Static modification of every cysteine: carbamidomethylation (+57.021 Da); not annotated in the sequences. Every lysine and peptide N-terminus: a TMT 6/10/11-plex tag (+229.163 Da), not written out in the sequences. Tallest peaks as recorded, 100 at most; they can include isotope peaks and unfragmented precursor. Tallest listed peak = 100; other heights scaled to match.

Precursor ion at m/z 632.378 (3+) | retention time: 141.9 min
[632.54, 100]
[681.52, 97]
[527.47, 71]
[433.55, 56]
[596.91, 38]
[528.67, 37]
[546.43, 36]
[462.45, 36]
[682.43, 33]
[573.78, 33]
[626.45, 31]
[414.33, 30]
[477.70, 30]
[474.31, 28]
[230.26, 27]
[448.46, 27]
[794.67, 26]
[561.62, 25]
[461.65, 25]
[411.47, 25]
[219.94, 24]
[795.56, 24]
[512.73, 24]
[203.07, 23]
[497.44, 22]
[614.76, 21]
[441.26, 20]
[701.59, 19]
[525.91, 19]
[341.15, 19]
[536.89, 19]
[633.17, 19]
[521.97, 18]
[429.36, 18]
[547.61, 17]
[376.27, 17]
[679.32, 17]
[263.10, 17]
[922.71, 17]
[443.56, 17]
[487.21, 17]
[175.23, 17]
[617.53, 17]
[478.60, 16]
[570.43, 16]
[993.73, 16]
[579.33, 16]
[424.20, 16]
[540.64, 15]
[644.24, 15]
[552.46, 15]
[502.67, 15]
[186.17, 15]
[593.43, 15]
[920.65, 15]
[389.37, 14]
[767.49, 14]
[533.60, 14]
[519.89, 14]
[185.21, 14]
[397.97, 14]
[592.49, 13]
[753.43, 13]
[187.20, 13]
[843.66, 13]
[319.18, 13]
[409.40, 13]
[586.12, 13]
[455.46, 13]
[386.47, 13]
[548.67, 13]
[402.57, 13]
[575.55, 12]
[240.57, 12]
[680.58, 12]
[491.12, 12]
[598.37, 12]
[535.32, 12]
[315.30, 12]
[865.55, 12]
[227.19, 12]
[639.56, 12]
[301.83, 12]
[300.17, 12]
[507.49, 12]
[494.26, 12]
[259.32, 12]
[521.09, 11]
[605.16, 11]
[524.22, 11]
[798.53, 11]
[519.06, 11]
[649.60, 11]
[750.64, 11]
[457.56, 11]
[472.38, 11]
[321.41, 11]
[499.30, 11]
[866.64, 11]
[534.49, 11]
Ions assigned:
y(3) +VSN 319.18
b(2) +IA 414.33
b(3) +I 527.47
b(5) +PG 681.52
b(6) +L 794.67
b(7) +A 865.55
b(7)^2 433.55
b(8) +G 922.71
b(9) +A 993.73
b(9)^2 497.44
b(10)^2 +G 525.91
y(2)-NH3 203.07
a(1) 315.30
b(5)+i 682.43
Candidate: IAIPGLAGAGNSVLLVSN
Assignment confidence: 0.99
Elemental formula: C82[13C]4H148N21[15N]O25
From protein: Polypyrimidine tract-binding protein 1 (PTBP1, P26599)
Residues: 352-369

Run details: Biological source: Homo sapiens. Protease: trypsin. Spectra from Orbitrap Fusion, fragmentation method HCD. Fragments were measured at unit resolution, so match them within 0.5 m/z.